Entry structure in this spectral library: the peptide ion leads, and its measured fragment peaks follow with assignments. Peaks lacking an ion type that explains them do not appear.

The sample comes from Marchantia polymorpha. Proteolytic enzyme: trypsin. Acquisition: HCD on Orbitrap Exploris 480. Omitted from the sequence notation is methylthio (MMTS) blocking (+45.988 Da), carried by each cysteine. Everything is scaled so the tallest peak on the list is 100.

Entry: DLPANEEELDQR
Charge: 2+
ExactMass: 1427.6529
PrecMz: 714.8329
MZ: [141.102, 158.092, 169.097, 175.119, 186.087, 201.123, 211.144, 216.098, 229.118, 244.093, 283.140, 285.167, 286.151, 303.177, 315.130, 326.170, 373.135, 412.182, 418.204, 531.287, 541.226, 591.773, 592.265, 600.777, 642.320, 660.331, 670.267, 771.361, 789.373, 880.368, 881.354, 898.379, 900.406, 918.416, 1014.444, 1015.433, 1032.457, 1085.488, 1086.469, 1103.495, 1183.515, 1200.547]
h: [50, 2, 44, 13, 5, 70, 2, 2, 11, 8, 24, 3, 5, 100, 2, 5, 2, 14, 12, 19, 7, 5, 15, 65, 3, 29, 5, 5, 43, 2, 4, 14, 6, 34, 2, 10, 84, 3, 8, 68, 5, 51]
ann: ["int(PA-CO)", "y(1)-NH3", "int(PA)", "y(1)", "int(AN)", "a(2)", "int(LP)", "int(NE-CO)", "b(2)", "int(NE)", "int(PAN)", "y(2)-H2O", "y(2)-NH3", "y(2)", "int(ANE)", "b(3)", "int(NEE)", "int(PANE)", "y(3)", "y(4)", "int(PANEE)", "y(10)-H2O²⁺", "y(10)-NH3²⁺", "y(10)²⁺", "y(5)-H2O", "y(5)", "int(PANEEE)", "y(6)-H2O", "y(6)", "b(8)-H2O", "b(8)-NH3", "b(8)", "y(7)-H2O", "y(7)", "y(8)-H2O", "y(8)-NH3", "y(8)", "y(9)-H2O", "y(9)-NH3", "y(9)", "y(10)-NH3", "y(10)"]
Confidence: 99%